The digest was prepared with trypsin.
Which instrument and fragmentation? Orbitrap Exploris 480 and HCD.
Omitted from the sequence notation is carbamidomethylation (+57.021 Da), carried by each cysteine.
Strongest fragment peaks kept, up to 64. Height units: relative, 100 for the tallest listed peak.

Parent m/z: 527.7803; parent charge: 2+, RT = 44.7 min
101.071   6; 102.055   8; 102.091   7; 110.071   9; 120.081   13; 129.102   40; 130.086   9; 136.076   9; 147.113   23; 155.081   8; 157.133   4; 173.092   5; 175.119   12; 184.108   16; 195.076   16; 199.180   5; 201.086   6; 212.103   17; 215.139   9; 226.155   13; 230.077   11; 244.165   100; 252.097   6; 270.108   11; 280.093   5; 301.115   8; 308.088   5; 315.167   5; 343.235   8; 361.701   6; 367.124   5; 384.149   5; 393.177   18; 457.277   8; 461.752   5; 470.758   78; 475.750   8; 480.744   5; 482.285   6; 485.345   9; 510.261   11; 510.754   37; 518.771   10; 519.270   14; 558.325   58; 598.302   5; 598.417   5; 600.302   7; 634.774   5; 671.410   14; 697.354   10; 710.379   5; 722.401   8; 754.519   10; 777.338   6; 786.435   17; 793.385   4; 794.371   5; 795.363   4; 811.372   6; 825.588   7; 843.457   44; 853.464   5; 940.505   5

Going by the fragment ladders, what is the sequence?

The neutral mass of the precursor (m/z 527.7803, 2+) is 1053.546 Da.

The y series goes from the C-terminus, and its starting value is water plus a proton (19.018):
y1 147.113: +128.095 = K
y2 244.165: +97.052 = P
y3 343.235: +99.070 = V
y4 457.277: +114.042 = N
y5 558.325: +101.048 = T
y6 671.410: +113.085 = L/I
y7 786.435: +115.025 = D
y8 843.457: +57.022 = G
y9 940.505: +97.048 = P
From the last y ion to the intact peptide (MH+): 114.05 = N

Series: b; read from: N-terminus; start: a proton (1.007):
b2 212.103: +211.096 = possibly N + P (order not shown)
b4 384.149: +172.046 = possibly D + G (order not shown)

Peptide: NPGDITNVPK | calculated mass: 1053.545 Da. The ladders do not distinguish L from I.

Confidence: 99%
Interpreted peaks: 147.113 (y1+) | 244.165 (y2+) | 343.235 (y3+) | 457.277 (y4+) | 558.325 (y5+) | 671.410 (y6+) | 786.435 (y7+) | 843.457 (y8+) | 940.505 (y9+) | 470.758 (y9++) | 212.103 (b2+) | 384.149 (b4+) | 129.102 (y1-H2O+) | 130.086 (y1-NH3+) | 226.155 (y2-H2O+) | 461.752 (y9-H2O++) | 195.076 (b2-NH3+) | 252.097 (b3-NH3+) | 367.124 (b4-NH3+) | 793.385 (b8-H2O+) | 794.371 (b8-NH3+) | 184.108 (a2+) | 518.771 (precursor-H2O++) | 519.270 (precursor-NH3++) | 155.081 (int. PG) | 215.139 (int. IT) | 270.108 (int. PGD) | 315.167 (int. TNV)